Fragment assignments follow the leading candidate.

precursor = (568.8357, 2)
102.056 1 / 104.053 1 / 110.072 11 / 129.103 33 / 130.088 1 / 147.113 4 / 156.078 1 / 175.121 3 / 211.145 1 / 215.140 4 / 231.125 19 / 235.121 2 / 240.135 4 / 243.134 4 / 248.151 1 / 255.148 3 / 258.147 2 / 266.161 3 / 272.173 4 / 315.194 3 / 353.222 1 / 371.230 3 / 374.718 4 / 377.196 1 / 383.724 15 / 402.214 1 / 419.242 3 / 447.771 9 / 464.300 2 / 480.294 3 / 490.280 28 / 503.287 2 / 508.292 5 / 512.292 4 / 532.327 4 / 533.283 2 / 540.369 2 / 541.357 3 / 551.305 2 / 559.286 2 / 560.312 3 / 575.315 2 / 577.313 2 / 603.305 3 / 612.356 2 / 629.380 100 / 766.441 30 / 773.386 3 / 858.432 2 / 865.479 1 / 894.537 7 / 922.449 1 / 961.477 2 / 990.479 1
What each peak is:
* 175.121 = y1
* 272.173 = y2
* 419.242 = y3
* 532.327 = y4
* 629.380 = y5
* 315.194 = y5^2+
* 766.441 = y6
* 383.724 = y6^2+
* 894.537 = y7
* 447.771 = y7^2+
* 512.292 = y8^2+
* 243.134 = b2
* 371.230 = b3
* 508.292 = b4
* 255.148 = y2-17
* 402.214 = y3-17
* 612.356 = y5-17
* 503.287 = y8-18^2+
* 353.222 = b3-18
* 490.280 = b4-18
* 215.140 = a2
* 480.294 = a4
* 211.145 = PL internal
* 235.121 = HP internal
* 240.135 = EK-18 internal
* 258.147 = EK internal
* 266.161 = KH internal
* 102.056 = imm(E)
* 110.072 = imm(H)
Peptide call: LEKHPLFPR (prob. 99%)
PTMs: none; Intensity explained: 73%; Bonds covered: 8 of 8; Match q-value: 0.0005; Source protein: Diaminopimelate epimerase (dapF, A0A1M6BQT5); Protein positions: 185-193; Residues the ladder does not order: none

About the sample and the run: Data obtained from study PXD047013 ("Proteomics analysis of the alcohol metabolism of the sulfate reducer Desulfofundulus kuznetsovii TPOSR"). Sample species: Desulfofundulus sp. TPOSR. Recorded for this sample: strain: TPOSR (DSM 110707); genome: GCF_011393055.1; material: cells; time: mid-exponential phase. The proteins had been digested by trypsin. The measurements used Orbitrap Exploris 480 as the mass spectrometer and HCD for fragmentation.